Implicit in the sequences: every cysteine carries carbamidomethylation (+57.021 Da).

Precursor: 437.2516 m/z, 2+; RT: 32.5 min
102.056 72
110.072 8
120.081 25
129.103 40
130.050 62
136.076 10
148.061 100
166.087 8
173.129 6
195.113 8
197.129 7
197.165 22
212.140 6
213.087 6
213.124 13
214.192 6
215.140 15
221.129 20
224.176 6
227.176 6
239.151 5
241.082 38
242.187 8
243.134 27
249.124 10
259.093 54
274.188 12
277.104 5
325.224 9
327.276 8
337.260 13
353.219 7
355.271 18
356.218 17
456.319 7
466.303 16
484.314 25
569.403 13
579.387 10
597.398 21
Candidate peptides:
1. KLIEIEE [50%]
2. KILELEE [50%]
The sequence fits with Ile and with Leu.
Matched peaks (top candidate): 148.061 -> y1, 102.056 -> imm. E, 130.050 -> y1-H2O, 259.093 -> y2-H2O, 243.134 -> internal-IE, 484.314 -> b4, 597.398 -> b5, 355.271 -> b3, 356.218 -> internal-LIE, 466.303 -> b4-H2O, 215.140 -> internal-IE-CO, 569.403 -> a5, 337.260 -> b3-H2O, 579.387 -> b5-H2O, 242.187 -> b2, 327.276 -> a3, 456.319 -> a4, 224.176 -> b2-H2O, 214.192 -> a2, 227.176 -> internal-LI, 277.104 -> y2

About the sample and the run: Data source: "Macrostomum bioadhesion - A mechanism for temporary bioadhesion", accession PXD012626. The origin of the sample is Macrostomum lignano. Sample conditions: strain: DV1; material: tail tissue; extract: deglycosylated. The enzyme used for digestion was Lys-N. Run on Q Exactive, fragmented with HCD.